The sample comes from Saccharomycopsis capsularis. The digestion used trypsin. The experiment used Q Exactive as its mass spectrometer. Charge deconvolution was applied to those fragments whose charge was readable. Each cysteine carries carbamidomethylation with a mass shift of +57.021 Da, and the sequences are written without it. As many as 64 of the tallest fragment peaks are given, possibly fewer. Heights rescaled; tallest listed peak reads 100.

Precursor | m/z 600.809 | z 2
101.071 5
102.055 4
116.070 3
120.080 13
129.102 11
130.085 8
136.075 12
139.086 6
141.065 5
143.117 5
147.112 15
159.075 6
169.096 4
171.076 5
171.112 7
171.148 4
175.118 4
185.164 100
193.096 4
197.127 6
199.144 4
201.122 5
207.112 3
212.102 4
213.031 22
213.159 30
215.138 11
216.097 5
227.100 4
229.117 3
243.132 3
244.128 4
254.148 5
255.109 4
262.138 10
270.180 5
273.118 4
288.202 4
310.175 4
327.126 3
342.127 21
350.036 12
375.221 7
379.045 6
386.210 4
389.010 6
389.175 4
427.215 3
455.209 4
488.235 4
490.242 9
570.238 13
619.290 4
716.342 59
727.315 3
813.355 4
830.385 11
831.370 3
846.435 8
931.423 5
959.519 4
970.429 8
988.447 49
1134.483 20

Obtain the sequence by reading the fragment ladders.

Precursor at m/z 600.809 and 2+, hence neutral mass 1199.603 Da.

From a start of water plus a proton (19.018), the y ions read from the C-terminal end:
y1 147.112: +128.094 = K
y2 262.138: +115.026 = D
y3 375.221: +113.083 = L/I
y4 490.242: +115.021 = D
y5 619.290: +129.048 = E
y6 716.342: +97.052 = P
y7 830.385: +114.043 = N
y8 931.423: +101.038 = T
y9 988.447: +57.024 = G
Whole peptide (MH+) minus the last y ion: 212.16 = possibly L/I + V

b ions in order from the N-terminus, measured from a proton (1.007):
b2 213.159: +212.152 = possibly L/I + V
b3 270.180: +57.021 = G

Reading, N- to C-terminus: (212.152 Da)GTNPEDLDK (unresolved stretches are given as masses). I and L are not distinguished.

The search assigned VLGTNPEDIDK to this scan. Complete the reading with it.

VL accounts for the 212.152 gap (calc. 212.152).
Its calculated mass is 1199.603 Da, and the precursor gives 1199.603.

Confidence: 99%
Peak labels:
m/z 147.112: y(1)+
m/z 262.138: y(2)+
m/z 375.221: y(3)+
m/z 490.242: y(4)+
m/z 619.290: y(5)+
m/z 716.342: y(6)+
m/z 830.385: y(7)+
m/z 931.423: y(8)+
m/z 988.447: y(9)+
m/z 213.159: b(2)+
m/z 270.180: b(3)+
m/z 129.102: y(1)-H2O+
m/z 130.085: y(1)-NH3+
m/z 244.128: y(2)-H2O+
m/z 813.355: y(7)-NH3+
m/z 185.164: a(2)+
m/z 141.065: internal GT-H2O
m/z 143.117: internal LG-CO
m/z 159.075: internal GT
m/z 171.112: internal LG
m/z 201.122: internal DI-CO
m/z 212.102: internal NP
m/z 216.097: internal TN
m/z 227.100: internal PE
m/z 229.117: internal DI
m/z 255.109: internal GTN-H2O
m/z 273.118: internal GTN
m/z 342.127: internal PED
m/z 455.209: internal PEDI
m/z 570.238: internal PEDID
m/z 102.055: imm(E)